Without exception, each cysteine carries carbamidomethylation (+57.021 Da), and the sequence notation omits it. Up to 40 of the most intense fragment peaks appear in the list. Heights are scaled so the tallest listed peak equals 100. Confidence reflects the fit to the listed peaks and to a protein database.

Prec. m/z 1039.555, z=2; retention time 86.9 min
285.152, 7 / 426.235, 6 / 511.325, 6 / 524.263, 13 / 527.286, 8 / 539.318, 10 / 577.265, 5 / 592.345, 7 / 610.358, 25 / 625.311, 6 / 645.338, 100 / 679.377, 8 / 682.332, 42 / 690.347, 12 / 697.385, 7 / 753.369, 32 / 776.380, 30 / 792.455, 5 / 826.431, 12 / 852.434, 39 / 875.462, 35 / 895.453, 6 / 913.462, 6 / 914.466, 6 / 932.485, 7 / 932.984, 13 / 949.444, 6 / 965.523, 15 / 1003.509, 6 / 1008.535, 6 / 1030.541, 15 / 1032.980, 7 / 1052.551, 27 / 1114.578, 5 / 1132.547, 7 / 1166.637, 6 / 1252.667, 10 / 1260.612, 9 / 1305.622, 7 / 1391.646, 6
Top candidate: ITNPIASESISIVAGTWYR
P(correct): 0.99
Mods: none
Calculated mass: 2077.0844 Da
Bond coverage: 15 of 18
Protein match: galactosylceramidase (B3G4G4)
Protein positions: 587-605
Order not fixed by the main ion series: I1-T2, W17-R19
What each peak is:
285.152, 7 (?) / 426.235, 6 (b4) / 511.325, 6 (a5) / 524.263, 13 (y3) / 527.286, 8 (?) / 539.318, 10 (b5) / 577.265, 5 (?) / 592.345, 7 (b6-H2O) / 610.358, 25 (b6) / 625.311, 6 (y4) / 645.338, 100 (?) / 679.377, 8 (b7-H2O) / 682.332, 42 (y5) / 690.347, 12 (?) / 697.385, 7 (b7) / 753.369, 32 (y6) / 776.380, 30 (?) / 792.455, 5 (?) / 826.431, 12 (b8) / 852.434, 39 (y7) / 875.462, 35 (y16++) / 895.453, 6 (b9-H2O) / 913.462, 6 (b9) / 914.466, 6 (b9 isotope) / 932.485, 7 (y17++) / 932.984, 13 (y17++ isotope) / 949.444, 6 (?) / 965.523, 15 (y8) / 1003.509, 6 (?) / 1008.535, 6 (b10-H2O) / 1030.541, 15 (prec-H2O++) / 1032.980, 7 (?) / 1052.551, 27 (y9) / 1114.578, 5 (?) / 1132.547, 7 (?) / 1166.637, 6 (?) / 1252.667, 10 (y11) / 1260.612, 9 (?) / 1305.622, 7 (?) / 1391.646, 6 (?)

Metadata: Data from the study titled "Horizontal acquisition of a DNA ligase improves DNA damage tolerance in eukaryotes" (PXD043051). The sample under study is from Adineta vaga. The sample: material: whole animal soluble protein extract. Protease: trypsin. Data were collected on timsTOF Pro.